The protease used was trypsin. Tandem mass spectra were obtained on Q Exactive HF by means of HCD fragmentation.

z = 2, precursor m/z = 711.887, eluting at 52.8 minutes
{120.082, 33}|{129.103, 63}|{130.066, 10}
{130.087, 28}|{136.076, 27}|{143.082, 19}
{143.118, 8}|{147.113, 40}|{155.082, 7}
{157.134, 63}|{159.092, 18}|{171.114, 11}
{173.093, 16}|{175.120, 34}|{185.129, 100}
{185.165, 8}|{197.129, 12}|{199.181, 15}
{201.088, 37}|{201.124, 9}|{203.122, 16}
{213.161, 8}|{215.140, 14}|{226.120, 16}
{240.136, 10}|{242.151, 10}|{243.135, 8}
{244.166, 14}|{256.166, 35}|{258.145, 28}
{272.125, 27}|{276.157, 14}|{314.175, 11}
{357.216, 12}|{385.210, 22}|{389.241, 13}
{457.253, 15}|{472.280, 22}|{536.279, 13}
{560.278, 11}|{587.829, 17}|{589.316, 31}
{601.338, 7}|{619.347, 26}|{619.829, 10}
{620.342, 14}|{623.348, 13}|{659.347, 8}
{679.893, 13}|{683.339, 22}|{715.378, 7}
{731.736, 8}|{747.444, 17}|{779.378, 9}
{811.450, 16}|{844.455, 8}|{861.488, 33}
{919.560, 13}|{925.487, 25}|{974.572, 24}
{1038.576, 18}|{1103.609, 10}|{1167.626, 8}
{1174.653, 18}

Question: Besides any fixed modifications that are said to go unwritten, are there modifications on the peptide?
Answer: Yes, the peptide has oxidation on M9.

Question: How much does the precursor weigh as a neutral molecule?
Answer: 1421.759 Da. Working: subtract the proton mass 1.00728 from the m/z, then multiply by 2.

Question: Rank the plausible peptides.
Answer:
#1 LAAELNKFM(ox)LEK [secure]

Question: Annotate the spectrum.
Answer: y_1 = 147.113 | y_2 = 276.157 | y_3 = 389.241 | y_4 = 536.279 | y_5 = 683.339 | y_6 = 811.450 | y_7 = 925.487 | y_8 = 1038.576 | y_9 = 1167.626 | y_10 2+ = 619.829 | b_2 = 185.129 | b_3 = 256.166 | b_4 = 385.210 | y_1-H2O = 129.103 | y_1-NH3 = 130.087 | y_2-H2O = 258.145 | y_4-CH4SO = 472.280 | y_5-CH4SO = 619.347 | y_6-CH4SO = 747.444 | y_7-CH4SO = 861.488 | y_8-CH4SO = 974.572 | y_9-CH4SO = 1103.609 | y_10-CH4SO = 1174.653 | y_10-CH4SO 2+ = 587.829 | a_2 = 157.134 | a_4 = 357.216 | prec-CH4SO 2+ = 679.893 | int AAE = 272.125 | int AEL = 314.175 | F immonium = 120.082